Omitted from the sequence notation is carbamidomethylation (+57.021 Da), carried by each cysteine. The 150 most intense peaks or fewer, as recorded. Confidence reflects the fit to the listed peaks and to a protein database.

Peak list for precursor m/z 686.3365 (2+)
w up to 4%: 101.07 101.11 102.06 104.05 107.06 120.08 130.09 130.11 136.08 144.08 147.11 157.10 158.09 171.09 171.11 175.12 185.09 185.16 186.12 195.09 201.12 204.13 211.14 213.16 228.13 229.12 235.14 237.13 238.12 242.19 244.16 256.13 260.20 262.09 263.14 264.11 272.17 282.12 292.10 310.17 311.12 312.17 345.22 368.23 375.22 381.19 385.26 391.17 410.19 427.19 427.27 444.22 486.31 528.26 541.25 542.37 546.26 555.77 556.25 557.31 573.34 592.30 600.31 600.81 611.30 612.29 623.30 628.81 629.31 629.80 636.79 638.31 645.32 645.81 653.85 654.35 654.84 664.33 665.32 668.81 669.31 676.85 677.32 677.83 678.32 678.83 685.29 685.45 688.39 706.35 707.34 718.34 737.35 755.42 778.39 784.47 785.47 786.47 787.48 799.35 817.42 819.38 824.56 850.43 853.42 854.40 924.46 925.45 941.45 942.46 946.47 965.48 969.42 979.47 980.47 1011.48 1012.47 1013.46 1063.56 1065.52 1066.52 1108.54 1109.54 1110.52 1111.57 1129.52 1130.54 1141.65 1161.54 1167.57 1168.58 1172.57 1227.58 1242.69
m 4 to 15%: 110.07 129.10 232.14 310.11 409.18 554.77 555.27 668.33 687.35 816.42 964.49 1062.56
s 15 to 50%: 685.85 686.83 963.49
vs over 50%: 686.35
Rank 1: N[Deamidated]GHVFENSTPLR - near certain, 98%
Modified residues: deamidation on N1
Molecular formula: C59H90N18O20
Calculated mass: 1370.6579 Da
Precursor error: +0.4 ppm
Cleavages seen: 8 of 11
From protein: Glycosyl transferase (EAJ06_09245, A0A4Q5HEX6)
Residues: 295-306
Species: Bacteroides intestinalis
What each peak is:
175.12 y1+ +R
385.26 y3+ +PL
486.31 y4+ +T
573.34 y5+ +S
816.42 y7+ +EN
963.49 y8+ +F
1062.56 y9+ +V
600.31 y10++ +H
310.11 b3+ +N[Deamidated]GH
409.18 b4+ +V
556.25 b5+ +F
158.09 y1-NH3+
368.23 y3-NH3+
946.47 y8-NH3+
292.10 b3-H2O+
391.17 b4-H2O+
282.12 a3+
381.19 a4+
528.26 a5+
677.32 precursor-H2O++
677.83 precursor-NH3++
211.14 int PL
237.13 int HV
102.06 E immonium
110.07 H immonium
120.08 F immonium
311.12 b3+ isotope
410.19 b4+ isotope
600.81 y10++ isotope
678.32 precursor-NH3++ isotope
678.83 precursor-NH3++ 2nd isotope
964.49 y8+ isotope
1063.56 y9+ isotope

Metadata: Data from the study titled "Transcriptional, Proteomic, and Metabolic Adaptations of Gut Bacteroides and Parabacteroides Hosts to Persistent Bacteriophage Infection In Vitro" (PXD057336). The peptides result from digestion with trypsin. Fragmentation was carried out by HCD, with Orbitrap Exploris 480 as the instrument.